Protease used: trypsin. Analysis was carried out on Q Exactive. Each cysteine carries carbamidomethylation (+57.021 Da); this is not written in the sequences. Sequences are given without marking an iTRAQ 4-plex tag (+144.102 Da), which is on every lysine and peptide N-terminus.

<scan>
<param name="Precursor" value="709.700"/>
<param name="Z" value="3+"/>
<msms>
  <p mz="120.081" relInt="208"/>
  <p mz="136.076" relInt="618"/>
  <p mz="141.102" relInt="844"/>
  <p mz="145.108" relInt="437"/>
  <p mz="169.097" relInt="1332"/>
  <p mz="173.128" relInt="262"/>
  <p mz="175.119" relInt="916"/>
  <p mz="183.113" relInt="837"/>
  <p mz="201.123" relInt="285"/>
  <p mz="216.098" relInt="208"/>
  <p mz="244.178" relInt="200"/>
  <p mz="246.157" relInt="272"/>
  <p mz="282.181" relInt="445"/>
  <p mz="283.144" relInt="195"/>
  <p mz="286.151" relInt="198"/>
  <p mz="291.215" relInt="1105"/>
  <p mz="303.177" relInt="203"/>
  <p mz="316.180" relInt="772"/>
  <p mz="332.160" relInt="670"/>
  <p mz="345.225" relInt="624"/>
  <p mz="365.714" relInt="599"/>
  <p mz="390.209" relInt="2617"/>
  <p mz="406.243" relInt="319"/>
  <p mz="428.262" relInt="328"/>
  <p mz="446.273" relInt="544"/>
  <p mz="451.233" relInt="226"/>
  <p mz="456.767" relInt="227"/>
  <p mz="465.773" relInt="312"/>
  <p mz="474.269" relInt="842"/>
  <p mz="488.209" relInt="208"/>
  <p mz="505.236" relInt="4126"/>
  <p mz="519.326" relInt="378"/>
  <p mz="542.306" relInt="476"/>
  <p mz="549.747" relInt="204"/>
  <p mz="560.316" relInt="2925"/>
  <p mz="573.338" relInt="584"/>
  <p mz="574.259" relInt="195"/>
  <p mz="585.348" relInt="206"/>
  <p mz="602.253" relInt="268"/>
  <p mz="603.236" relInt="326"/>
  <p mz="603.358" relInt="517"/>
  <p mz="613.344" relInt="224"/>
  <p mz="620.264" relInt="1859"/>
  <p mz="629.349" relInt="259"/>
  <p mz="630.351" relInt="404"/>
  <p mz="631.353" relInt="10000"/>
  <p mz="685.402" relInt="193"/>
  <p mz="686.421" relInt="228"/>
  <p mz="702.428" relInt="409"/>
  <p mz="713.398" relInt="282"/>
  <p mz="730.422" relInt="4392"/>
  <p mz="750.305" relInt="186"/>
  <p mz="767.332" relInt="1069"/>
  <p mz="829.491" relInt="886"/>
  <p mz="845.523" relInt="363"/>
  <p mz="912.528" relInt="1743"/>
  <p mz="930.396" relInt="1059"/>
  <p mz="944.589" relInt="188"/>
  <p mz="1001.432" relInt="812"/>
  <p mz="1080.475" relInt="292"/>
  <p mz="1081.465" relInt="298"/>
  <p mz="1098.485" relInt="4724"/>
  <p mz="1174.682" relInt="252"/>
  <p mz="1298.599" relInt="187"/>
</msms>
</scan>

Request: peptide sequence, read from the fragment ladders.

The precursor, m/z 709.700 with charge state 3+, has neutral mass 2126.078 Da.

The y ions, taken from the C-terminus, build up from water plus a proton (19.018):
y1 175.119: +156.101 = R
y2 303.177: +128.058 = Q
y3 390.209: +87.032 = S
y4 505.236: +115.027 = D
y5 620.264: +115.028 = tentatively D
y6 767.332: +147.068 = F
y7 930.396: +163.064 = Y
y8 1001.432: +71.036 = A
y9 1098.485: +97.053 = P
y11 1298.599: +200.114 = a gap that could be L/I + S, or T + V
Between the last y ion and the whole peptide (MH+): 828.49 = a gap that this step does not resolve

b ladder (N-terminus first), start = proton (1.007):
b1 246.157: +245.150 = T with the terminal +144.10
b2 345.225: +99.068 = V
b3 446.273: +101.048 = T
b4 560.316: +114.043 = N
b5 631.353: +71.037 = A
b6 730.422: +99.069 = V
b7 829.491: +99.069 = V

Reading, N- to C-terminus: TVTNAVV<gap 200.114>PAYF<gap 115.028>DSQR (unresolved stretches are given as masses).

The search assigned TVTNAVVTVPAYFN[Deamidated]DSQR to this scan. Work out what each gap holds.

200.114 = TV (calculated 200.116)
115.028 = N[Deamidated] (calculated 115.027)
The whole peptide comes to 2126.077 Da, against 2126.078 measured.

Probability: 0.99
Assignments:
| m/z | ion |
|---|---|
| 120.081 | imm(F) |
| 136.076 | imm(Y) |
| 141.102 | int PA-CO |
| 145.108 | intact tag |
| 169.097 | int PA |
| 173.128 | int VT-CO |
| 175.119 | y1 |
| 183.113 | int VT-H2O |
| 201.123 | int VT |
| 216.098 | int TN |
| 246.157 | b1 |
| 286.151 | y2-NH3 |
| 303.177 | y2 |
| 332.160 | int PAY |
| 345.225 | b2 |
| 390.209 | y3 |
| 428.262 | b3-H2O |
| 446.273 | b3 |
| 488.209 | y4-NH3 |
| 505.236 | y4 |
| 542.306 | b4-H2O |
| 549.747 | y9²⁺ |
| 560.316 | b4 |
| 602.253 | y5-H2O |
| 603.236 | y5-NH3 |
| 603.358 | a5 |
| 613.344 | b5-H2O |
| 620.264 | y5 |
| 631.353 | b5 |
| 702.428 | a6 |
| 713.398 | b6-NH3 |
| 730.422 | b6 |
| 750.305 | y6-NH3 |
| 767.332 | y6 |
| 829.491 | b7 |
| 912.528 | b8-H2O |
| 930.396 | y7 |
| 1001.432 | y8 |
| 1080.475 | y9-H2O |
| 1081.465 | y9-NH3 |
| 1098.485 | y9 |
| 1298.599 | y11 |